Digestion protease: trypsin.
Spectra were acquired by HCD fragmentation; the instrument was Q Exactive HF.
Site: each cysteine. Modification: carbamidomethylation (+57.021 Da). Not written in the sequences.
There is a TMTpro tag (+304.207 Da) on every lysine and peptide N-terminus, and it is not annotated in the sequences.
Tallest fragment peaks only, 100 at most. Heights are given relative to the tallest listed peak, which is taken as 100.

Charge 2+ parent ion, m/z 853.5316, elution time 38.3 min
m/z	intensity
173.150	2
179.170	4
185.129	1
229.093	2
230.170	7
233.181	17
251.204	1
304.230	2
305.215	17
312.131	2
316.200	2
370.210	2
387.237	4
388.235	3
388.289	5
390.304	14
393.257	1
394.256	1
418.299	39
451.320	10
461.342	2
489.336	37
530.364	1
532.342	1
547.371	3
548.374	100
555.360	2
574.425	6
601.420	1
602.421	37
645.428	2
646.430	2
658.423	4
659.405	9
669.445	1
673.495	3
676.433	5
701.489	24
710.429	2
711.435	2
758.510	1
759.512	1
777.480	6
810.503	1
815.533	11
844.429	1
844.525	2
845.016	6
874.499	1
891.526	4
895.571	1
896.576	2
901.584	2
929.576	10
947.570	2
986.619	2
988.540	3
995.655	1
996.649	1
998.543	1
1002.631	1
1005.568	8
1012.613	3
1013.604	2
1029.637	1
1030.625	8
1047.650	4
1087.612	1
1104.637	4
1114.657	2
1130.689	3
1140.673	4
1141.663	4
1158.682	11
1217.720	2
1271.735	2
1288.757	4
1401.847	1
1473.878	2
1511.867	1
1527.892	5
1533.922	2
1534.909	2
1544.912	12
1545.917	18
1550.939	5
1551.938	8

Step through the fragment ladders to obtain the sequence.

The precursor has m/z 853.5316 and charge 2+, which gives a neutral mass of 1705.049 Da.

Start at 19.018 (water plus a proton) and follow the y series from the C-terminus:
y1 451.320: +432.302 = K(+304.21)
y2 548.374: +97.054 = P
y3 676.433: +128.059 = Q
y4 777.480: +101.047 = T
y5 891.526: +114.046 = N
y6 1005.568: +114.042 = N
y7 1104.637: +99.069 = V
y8 1217.720: +113.083 = L/I
y9 1288.757: +71.037 = A
Remainder from the last y ion to MH+: 417.30 = L/I with the terminal +304.21

b ladder, starting at 1.007 for a proton, read from the N-terminus:
b1 418.299: +417.292 = L/I with the terminal +304.21
b2 489.336: +71.037 = A
b3 602.421: +113.085 = L/I
b4 701.489: +99.068 = V
b5 815.533: +114.044 = N
b6 929.576: +114.043 = N
b7 1030.625: +101.049 = T
b8 1158.682: +128.057 = Q
How far from the last b ion to MH+ minus water? 529.36 = a mass that would fit K(+304.21) + P

The match is LALVNNTQPK (calculated mass 1705.038 Da). These steps cannot tell L from I.

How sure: 0.99
Peak assignments: AL internal 185.129, NN internal 229.093, intact tag 305.215, a1 390.304, b1 418.299, y1 451.320, a2 461.342, b2 489.336, y2-H2O 530.364, y2 548.374, a3 574.425, b3 602.421, y3-H2O 658.423, y3-NH3 659.405, a4 673.495, y3 676.433, b4 701.489, y4 777.480, b5 815.533, prec-H2O^2 844.525, prec-NH3^2 845.016, y5-NH3 874.499, y5 891.526, a6 901.584, b6 929.576, y6-NH3 988.540, a7 1002.631, y6 1005.568, b7-H2O 1012.613, b7-NH3 1013.604, b7 1030.625, y7-NH3 1087.612, y7 1104.637, a8 1130.689, b8-H2O 1140.673, b8-NH3 1141.663, b8 1158.682, y8 1217.720, y9-NH3 1271.735, y9 1288.757